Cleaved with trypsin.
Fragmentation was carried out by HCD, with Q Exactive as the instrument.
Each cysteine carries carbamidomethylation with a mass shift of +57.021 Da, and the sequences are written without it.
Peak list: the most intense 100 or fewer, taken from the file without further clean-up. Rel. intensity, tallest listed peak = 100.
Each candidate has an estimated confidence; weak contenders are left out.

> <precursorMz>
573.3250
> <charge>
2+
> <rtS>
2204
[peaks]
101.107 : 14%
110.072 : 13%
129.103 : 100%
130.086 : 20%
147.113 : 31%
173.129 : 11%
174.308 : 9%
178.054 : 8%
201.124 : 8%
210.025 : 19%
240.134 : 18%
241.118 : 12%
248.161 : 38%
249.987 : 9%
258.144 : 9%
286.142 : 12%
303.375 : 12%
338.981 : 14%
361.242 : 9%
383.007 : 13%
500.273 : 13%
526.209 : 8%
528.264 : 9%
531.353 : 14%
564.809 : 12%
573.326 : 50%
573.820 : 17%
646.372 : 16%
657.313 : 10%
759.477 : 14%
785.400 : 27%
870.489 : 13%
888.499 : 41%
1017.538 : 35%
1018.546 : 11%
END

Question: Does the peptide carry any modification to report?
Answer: No, there is none to report.

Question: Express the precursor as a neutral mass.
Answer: That works out to 1144.635 Da: (m/z − 1.00728) × 2.

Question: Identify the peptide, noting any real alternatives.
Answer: KEEIDGLLTK
Estimated probability: 99%

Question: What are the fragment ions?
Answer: 101.11 [a1] | 129.10 [y1-H2O] | 130.09 [y1-NH3] | 147.11 [y1] | 240.13 [b2-H2O] | 241.12 [b2-NH3] | 248.16 [y2] | 258.14 [b2] | 361.24 [y3] | 500.27 [b4] | 531.35 [y5] | 564.81 [precursor-NH3++] | 573.33 [precursor++] | 646.37 [y6] | 785.40 [b7] | 870.49 [y8-H2O] | 888.50 [y8] | 1017.54 [y9] | 1018.55 [y9 isotope]

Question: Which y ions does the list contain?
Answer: y1, y2, y3, y5, y6, y8 and y9.

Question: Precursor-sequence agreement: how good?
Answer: The error is +1.3 ppm, given a calculated m/z of 573.3243.